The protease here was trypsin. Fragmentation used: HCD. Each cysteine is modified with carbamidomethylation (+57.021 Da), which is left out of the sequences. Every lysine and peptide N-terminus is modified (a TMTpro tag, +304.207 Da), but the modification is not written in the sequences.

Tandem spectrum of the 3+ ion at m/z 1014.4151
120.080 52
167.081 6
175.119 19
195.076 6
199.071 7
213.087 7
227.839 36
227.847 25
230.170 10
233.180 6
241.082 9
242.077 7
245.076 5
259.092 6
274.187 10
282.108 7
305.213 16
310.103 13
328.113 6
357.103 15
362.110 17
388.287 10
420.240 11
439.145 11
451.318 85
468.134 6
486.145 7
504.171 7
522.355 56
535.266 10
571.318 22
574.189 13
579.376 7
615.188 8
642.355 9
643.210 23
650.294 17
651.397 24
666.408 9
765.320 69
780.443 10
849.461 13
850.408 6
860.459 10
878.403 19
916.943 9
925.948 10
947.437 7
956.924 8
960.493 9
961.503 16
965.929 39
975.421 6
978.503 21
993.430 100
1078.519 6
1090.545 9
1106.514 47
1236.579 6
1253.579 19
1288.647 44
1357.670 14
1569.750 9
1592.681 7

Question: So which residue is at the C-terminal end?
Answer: Residue: lysine (K).

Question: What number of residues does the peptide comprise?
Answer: The peptide has 20 residues.

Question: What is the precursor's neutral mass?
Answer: It comes to 3040.223 Da, via (m/z − 1.00728) × 3.

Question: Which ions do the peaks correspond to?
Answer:
451.318	y1 +K
522.355	y2 +A
651.397	y3 +E
780.443	y4 +E
947.437	y5 +S(+79.97)
420.240	b1 +D
535.266	b2 +D
650.294	b3 +D
765.320	b4 +D
878.403	b5 +I
993.430	b6 +D
1106.514	b7 +L
1253.579	b8 +F
849.461	y5-98
978.503	y6-98
1236.579	y8-98
975.421	b6-18
850.408	a5
1078.519	a7
241.082	EE-18 internal
245.076	DE internal
259.092	EE internal
120.080	immonium F
305.213	whole tag

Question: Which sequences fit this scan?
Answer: DDDDIDLFGS(+79.97)DDEEES(+79.97)EEAK
Probability: 99%

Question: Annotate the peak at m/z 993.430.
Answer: Identity of m/z 993.430: b6 - the first 6 residues (DDDDID), charge 1+.

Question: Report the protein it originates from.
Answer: Elongation factor 1-beta (EEF1B2, P24534), residues 97 to 116.